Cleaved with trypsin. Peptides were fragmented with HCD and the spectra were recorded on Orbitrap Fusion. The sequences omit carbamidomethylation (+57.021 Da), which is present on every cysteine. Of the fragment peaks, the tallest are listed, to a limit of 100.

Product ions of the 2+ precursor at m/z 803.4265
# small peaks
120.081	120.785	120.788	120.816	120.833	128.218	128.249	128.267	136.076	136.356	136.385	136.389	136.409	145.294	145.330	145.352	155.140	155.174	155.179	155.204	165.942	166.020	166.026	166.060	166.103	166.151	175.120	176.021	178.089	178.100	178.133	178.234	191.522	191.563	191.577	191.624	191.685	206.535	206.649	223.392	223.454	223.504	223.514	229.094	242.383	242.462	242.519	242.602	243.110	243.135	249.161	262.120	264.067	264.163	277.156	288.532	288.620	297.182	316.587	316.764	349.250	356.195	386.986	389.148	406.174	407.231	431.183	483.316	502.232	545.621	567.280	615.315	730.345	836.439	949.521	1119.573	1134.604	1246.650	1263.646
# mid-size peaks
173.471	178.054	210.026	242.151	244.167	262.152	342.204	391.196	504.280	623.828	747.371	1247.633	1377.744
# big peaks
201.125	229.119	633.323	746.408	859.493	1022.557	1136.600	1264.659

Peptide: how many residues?
It has 13 residues.

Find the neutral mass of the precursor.
M = (m/z − 1.00728) × 2 = 1604.838 Da.

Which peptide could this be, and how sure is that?
DLLQNYLLEIESR
ID confidence: 0.99
Other contenders: none

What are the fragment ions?
175.120 = y1, 262.152 = y2, 391.196 = y3, 504.280 = y4, 633.323 = y5, 746.408 = y6, 859.493 = y7, 1022.557 = y8, 1136.600 = y9, 1264.659 = y10, 1377.744 = y11, 229.119 = b2, 342.204 = b3, 747.371 = b6, 615.315 = y5-H2O, 1119.573 = y9-NH3, 1246.650 = y10-H2O, 1247.633 = y10-NH3, 623.828 = y10-H2O++, 567.280 = b5-NH3, 730.345 = b6-NH3, 201.125 = a2, 242.151 = LQ internal, 243.110 = QN internal, 243.135 = LE internal, 249.161 = YL-CO internal, 277.156 = YL internal, 356.195 = LQN internal, 406.174 = QNY internal, 136.076 = immonium Y
Probable co-eluting peptide: DLLENALNMAIYPK (2+), giving 244.167 = y2, 407.231 = y3, 836.439 = y7, 949.521 = y8, 1134.604 = y10, 1263.646 = y11